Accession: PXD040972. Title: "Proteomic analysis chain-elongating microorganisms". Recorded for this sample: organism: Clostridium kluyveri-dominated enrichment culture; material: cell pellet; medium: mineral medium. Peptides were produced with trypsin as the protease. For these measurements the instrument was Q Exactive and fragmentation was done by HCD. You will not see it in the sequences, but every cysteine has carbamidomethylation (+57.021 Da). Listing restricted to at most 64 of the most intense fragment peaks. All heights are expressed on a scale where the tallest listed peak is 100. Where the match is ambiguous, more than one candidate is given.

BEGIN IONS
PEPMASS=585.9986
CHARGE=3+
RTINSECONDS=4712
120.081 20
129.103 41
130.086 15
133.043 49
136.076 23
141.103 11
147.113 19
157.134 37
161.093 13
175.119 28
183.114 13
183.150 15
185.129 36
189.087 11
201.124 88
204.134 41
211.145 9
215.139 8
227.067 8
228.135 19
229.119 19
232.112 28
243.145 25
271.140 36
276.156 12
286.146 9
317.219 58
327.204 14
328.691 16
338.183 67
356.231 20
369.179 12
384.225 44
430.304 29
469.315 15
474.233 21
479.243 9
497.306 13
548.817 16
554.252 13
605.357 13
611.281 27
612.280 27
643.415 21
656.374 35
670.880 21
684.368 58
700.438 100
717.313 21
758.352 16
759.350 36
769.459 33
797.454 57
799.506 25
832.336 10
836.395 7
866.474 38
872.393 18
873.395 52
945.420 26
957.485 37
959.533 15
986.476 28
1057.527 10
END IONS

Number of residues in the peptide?
17 residues long.

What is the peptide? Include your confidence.
TSERPIICVGGGVILGK
Certainty: 0.99
Other contenders: none found

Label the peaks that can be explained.
y1 = 147.113, y2 = 204.134, y3 = 317.219, y4 = 430.304, y7 = 643.415, y8 = 700.438, y9 = 799.506, y10 = 959.533, b2 = 189.087, b4 = 474.233, b5++ = 286.146, b6 = 684.368, b7 = 797.454, b8 = 957.485, b8++ = 479.243, y1-H2O = 129.103, y1-NH3 = 130.086, b5-NH3 = 554.252, a2 = 161.093, a6 = 656.374, a7 = 769.459, int VGGG = 271.140, int GGVI = 327.204, immonium C(cam) = 133.043

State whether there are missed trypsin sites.
Zero.

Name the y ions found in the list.
y1, y2, y3, y4, y7, y8, y9 and y10.

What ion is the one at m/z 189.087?
The ion b2 accounts for m/z 189.087: the first 2 residues (TS), charge 1+.